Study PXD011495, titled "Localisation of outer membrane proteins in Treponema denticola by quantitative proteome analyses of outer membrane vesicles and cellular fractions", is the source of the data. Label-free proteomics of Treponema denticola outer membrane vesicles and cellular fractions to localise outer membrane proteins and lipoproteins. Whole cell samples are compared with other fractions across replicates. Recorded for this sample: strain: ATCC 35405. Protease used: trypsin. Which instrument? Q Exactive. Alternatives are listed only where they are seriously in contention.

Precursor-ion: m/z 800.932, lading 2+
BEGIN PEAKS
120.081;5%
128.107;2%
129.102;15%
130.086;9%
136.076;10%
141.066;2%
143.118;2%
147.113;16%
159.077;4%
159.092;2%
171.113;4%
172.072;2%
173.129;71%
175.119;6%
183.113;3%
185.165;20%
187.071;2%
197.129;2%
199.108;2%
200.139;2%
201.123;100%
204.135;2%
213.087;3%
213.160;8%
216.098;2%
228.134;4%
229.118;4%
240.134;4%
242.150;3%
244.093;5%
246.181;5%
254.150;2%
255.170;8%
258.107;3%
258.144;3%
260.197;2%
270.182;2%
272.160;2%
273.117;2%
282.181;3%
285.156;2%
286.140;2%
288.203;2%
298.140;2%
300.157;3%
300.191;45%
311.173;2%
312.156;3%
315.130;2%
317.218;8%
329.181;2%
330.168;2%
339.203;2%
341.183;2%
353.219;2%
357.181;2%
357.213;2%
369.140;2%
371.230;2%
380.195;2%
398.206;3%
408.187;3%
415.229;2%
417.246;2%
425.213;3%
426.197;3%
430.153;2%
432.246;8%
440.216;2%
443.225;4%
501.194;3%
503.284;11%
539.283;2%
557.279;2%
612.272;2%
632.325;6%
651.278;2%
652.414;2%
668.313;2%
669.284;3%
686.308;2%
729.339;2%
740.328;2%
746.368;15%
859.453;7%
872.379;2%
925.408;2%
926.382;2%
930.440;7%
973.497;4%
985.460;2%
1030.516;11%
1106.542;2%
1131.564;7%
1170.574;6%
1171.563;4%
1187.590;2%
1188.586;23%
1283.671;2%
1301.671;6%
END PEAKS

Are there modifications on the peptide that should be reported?
No, none to report.

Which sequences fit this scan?
SIVIGTGNLNEADAVK
Estimated confidence: secure, 99%

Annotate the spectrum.
- 201.123: b2
- 173.129: a2
- 300.191: b3
- 1188.586: y12
- 185.165: internal-IV-CO
- 147.113: y1
- 746.368: y7
- 129.102: y1-H2O
- 503.284: y5
- 1030.516: y10
- 130.086: y1-NH3
- 432.246: y4
- 213.160: internal-IV
- 317.218: y3
- 859.453: y8
- 1131.564: y11
- 1170.574: y12-H2O
- 1301.671: y13
- 632.325: y6
- 244.093: internal-NE
- 246.181: y2
- 159.077: internal-GT
- 973.497: y9
- 1171.563: y12-NH3
- 228.134: internal-NL
- 171.113: internal-IG
- 183.113: b2-H2O
- 282.181: b3-H2O
- 258.107: internal-ADA
- 285.156: internal-GNL
- 315.130: internal-NEA
- 272.160: internal-IGT
- 273.117: internal-TGN
- 270.182: internal-VIG
- 200.139: internal-NL-CO
- 329.181: internal-IGTG
- 172.072: internal-GN
- 371.230: internal-VIGT
- 216.098: internal-GTG
- 286.140: internal-DAV
- 254.150: internal-IGT-H2O
- 729.339: y7-NH3
- 143.118: internal-IG-CO
- 187.071: internal-AD
- 141.066: internal-GT-H2O
- 1283.671: y13-H2O
- 557.279: y11-H2O++

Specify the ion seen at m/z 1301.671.
At m/z 1301.671: y13, corresponding to the last 13 residues (IGTGNLNEADAVK), charge 1+.

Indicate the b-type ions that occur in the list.
b2 and b3.